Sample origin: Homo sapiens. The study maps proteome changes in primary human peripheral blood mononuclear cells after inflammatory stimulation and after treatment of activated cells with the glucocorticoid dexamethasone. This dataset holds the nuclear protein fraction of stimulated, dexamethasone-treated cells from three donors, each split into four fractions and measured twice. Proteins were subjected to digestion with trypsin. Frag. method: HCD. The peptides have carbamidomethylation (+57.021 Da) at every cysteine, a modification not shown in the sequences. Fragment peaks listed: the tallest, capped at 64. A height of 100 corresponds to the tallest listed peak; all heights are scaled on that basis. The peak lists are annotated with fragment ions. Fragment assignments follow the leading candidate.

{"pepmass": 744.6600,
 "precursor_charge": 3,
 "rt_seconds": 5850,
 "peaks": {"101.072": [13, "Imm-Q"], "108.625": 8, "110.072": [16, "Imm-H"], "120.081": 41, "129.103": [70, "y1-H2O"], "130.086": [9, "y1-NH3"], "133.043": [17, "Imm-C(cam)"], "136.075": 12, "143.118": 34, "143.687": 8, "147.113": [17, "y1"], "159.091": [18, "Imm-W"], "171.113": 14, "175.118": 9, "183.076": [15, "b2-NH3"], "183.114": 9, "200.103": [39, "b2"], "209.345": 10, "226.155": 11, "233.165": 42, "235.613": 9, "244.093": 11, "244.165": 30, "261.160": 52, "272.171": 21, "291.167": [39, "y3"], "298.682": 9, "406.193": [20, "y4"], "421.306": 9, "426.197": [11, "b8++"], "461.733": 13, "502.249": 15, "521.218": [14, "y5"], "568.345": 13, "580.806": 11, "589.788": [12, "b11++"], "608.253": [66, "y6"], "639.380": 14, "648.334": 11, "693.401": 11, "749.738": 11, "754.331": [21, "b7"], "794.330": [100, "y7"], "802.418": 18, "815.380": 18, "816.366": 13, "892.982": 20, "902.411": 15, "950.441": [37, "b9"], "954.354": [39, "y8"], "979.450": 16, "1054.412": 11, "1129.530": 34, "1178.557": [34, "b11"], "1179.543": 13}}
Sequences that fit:
1. AQQMHTGPVLDVCWSDDGSK selected as M+1	90%
Modified residues: only the fixed ones
Intensity explained: 51%
Protein's organism: Homo sapiens
Neutral mass: 2230.958 Da (M+1 peak)